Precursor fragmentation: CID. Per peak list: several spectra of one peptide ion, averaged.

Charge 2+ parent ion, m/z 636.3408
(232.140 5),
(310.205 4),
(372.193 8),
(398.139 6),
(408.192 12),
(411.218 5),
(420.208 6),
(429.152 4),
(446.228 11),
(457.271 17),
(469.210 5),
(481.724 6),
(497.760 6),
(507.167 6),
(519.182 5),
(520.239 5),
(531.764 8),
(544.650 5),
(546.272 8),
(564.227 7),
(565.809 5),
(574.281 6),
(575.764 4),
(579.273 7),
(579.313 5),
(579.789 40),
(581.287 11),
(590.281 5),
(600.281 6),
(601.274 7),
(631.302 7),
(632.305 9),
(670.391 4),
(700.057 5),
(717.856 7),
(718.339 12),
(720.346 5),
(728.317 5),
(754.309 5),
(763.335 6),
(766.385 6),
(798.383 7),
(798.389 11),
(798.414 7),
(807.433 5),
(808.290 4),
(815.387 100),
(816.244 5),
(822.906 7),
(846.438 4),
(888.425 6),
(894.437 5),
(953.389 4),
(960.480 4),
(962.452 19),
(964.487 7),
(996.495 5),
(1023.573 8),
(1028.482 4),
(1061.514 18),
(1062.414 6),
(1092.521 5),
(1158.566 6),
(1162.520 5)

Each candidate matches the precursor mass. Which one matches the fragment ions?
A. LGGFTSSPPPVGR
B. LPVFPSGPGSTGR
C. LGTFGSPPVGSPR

Candidate B.

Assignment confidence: firm, 99%
Annotated peaks: 232.140 -> y2, 310.205 -> b3, 408.192 -> y9++, 420.208 -> y4, 457.271 -> b4, 481.724 -> y10++, 574.281 -> y6, 579.789 -> y12++, 631.302 -> y7, 718.339 -> y8, 815.387 -> y9, 962.452 -> y10, 1061.514 -> y11, 1158.566 -> y12